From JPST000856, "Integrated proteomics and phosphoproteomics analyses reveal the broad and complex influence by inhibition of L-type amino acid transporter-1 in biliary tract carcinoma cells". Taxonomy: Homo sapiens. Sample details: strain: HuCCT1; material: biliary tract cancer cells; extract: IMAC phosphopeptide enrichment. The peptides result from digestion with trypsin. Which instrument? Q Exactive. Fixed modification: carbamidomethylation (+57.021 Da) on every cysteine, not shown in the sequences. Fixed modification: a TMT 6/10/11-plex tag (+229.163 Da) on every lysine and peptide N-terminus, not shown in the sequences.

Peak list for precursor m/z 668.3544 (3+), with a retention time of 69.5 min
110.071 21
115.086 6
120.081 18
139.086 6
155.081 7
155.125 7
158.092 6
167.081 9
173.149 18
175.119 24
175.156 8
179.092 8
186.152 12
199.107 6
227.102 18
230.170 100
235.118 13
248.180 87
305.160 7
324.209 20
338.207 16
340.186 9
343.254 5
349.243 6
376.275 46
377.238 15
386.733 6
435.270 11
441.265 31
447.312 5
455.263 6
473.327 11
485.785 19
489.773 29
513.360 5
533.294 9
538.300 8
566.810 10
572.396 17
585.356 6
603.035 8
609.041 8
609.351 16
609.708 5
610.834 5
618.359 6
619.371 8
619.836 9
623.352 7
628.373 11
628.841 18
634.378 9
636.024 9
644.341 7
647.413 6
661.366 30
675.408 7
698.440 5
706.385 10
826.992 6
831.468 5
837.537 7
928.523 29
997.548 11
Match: FIGSPRT[Phospho]PVS[Phospho]PVK 0.80 or FIGS[Phospho]PRTPVS[Phospho]PVK 0.10
These differ only in where the modification sits.
Source protein: Ribosomal protein S6 kinase beta-1 (RPS6KB1, P23443)
Fragment assignments, assuming the first: whole tag 230.17; y1 376.28; b7-98^2 485.79; imm(F) 120.08; y3 572.40; b1 377.24; b6-18^2 435.27; b4 634.38; y6-98 837.54; a1 349.24